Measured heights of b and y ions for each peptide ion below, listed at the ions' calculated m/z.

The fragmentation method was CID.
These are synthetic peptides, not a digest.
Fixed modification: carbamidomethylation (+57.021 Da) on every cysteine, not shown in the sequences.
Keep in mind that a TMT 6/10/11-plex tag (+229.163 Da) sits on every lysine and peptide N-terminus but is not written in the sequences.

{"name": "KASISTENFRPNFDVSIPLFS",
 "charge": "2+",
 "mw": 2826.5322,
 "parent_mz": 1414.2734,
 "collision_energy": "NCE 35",
 "masses": [463.255,576.339,587.428,658.465,745.497,796.962,858.581,891.446,902.510,945.613,976.044,985.486,1024.535,1033.557,1046.661,1083.091,1126.607,1175.704,1183.149,1231.676,1288.218,1289.747,1361.752,1391.732,1538.800,1592.916,1652.843,1804.012,1882.933,1969.965],
 "heights": [1,1,10,4,5,2,3,2,2,5,2,4,5,100,3,16,35,8,52,8,29,7,33,1,3,7,7,2,2,6],
 "ann": ["y4","y5","b1","b2","b3","b10(2+)","b4","y15(2+)","b12(2+)","b5","b13(2+)","y17(2+)","y9","b14(2+)","b6","b15(2+)","b16(2+)","b7","b17(2+)","b18(2+)","b19(2+)","b8","b20(2+)","y12","y13","b10","y14","b12","y16","y17"]}

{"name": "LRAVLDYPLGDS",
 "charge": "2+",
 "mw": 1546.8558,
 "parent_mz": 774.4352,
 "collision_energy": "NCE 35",
 "masses": [343.254,391.182,449.290,488.235,499.355,530.821,570.393,579.348,635.890,651.298,664.400,669.461,721.914,782.545,879.409,897.572,1060.635,1205.616,1270.772],
 "heights": [1,1,31,13,1,12,2,18,14,33,14,5,100,3,2,59,23,2,2],
 "ann": ["b1","y4","b6(2+)","y5","b2","b7(2+)","b3","b8(2+)","b9(2+)","y6","b10(2+)","b4","b11(2+)","b5","y8","b6","b7","y11","b9"]}

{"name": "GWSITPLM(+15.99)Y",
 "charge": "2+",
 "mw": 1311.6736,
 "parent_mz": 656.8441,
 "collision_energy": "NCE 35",
 "masses": [329.117,473.271,539.253,560.303,640.301,673.387,753.385,774.435,984.572,1131.607],
 "heights": [8,2,74,3,20,21,1,100,11,2],
 "ann": ["y2","b2","y4","b3","y5","b4","y6","b5","b7","b8"]}

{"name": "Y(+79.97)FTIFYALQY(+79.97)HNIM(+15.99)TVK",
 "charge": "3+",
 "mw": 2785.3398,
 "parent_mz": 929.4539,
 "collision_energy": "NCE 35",
 "masses": [376.276,418.759,473.200,475.344,475.781,544.310,576.392,620.268,665.825,721.316,723.427,729.854,786.396,821.915,834.400,836.511,903.447,918.904,950.554,975.925,976.981,981.468,1032.467,1033.523,1084.047,1087.613,1105.985,1144.532,1156.509,1157.581,1206.043,1215.569,1328.653,1330.643,1456.712,1458.701,1571.785,1699.741],
 "heights": [35,3,8,8,2,5,14,7,7,12,14,9,16,13,30,15,100,6,14,16,22,20,24,6,6,13,5,15,5,6,5,23,15,6,8,8,1,8],
 "ann": ["y1","y5(2+)","b1","y2","y6(2+)","y7(2+)","y3","b2","y8(2+)","b3","y4","y9(2+)","y10(2+)","y11(2+)","b4","y5","y12(2+)","b11(2+)","y6","b12(2+)","y13(2+)","b5","b13(2+)","y14(2+)","y15(2+)","y7","b14(2+)","b6","b15(2+)","y16(2+)","b16(2+)","b7","b8","y8","b9","y9","y10","b10"]}